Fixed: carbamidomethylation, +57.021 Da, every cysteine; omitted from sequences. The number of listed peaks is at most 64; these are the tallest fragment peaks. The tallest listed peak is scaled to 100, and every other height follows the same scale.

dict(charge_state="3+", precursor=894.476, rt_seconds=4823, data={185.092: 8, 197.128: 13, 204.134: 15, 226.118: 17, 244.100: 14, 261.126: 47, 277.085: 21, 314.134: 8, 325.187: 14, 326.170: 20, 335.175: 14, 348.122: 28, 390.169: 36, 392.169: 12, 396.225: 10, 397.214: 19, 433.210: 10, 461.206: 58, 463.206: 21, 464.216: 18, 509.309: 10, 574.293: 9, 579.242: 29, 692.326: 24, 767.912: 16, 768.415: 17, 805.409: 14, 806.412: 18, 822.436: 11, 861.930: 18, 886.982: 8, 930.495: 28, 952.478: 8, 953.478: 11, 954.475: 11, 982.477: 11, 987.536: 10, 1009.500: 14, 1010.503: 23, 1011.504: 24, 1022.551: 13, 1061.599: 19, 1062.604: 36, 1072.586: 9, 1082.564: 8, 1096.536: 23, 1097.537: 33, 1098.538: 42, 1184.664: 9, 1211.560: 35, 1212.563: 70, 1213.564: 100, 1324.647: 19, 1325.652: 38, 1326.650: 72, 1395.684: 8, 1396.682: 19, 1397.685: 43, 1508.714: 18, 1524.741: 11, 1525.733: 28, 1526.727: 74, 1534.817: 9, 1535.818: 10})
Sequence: SPEPQVALPIDPIVDKWHYVHLQ (confidence 90%)
PTMs: none | Monoisotopic mass: 2680.4013 Da | Explained intensity: 11% | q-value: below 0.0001 | Observed mass: 2680.406 Da | Order not fixed by the main ion series: S1-P2, P4-V6, A7-L8, P9-D11, P12-Q23
Peaks accounted for:
185.092 → b2
314.134 → b3
692.326 → b7-17
767.912 → y12(2+)
768.415 → y12(2+) isotope
805.409 → b8-17
822.436 → b8
930.495 → y15(2+)
1022.551 → y17(2+)
1534.817 → y12
1535.818 → y12 isotope
Another precursor seems to contribute: IM[Oxidation]EAIDSGFIIDEMGK (2+, m/z 892.93): y2 204.134, b2 261.126, y3 335.175, b3 390.169, b4 461.206, y4 464.216, b5 574.293, y5 579.242, y8 952.478, y9 1009.500, y10 1096.536, y11 1211.560, y12 1324.647, y13 1395.684

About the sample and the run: The material is from Nasonia vitripennis. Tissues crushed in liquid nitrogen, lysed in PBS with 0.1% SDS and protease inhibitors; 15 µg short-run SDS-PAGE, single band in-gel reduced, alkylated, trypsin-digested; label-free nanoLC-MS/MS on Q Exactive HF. Proteins were subjected to digestion with trypsin. Acquisition instrument: Q Exactive HF.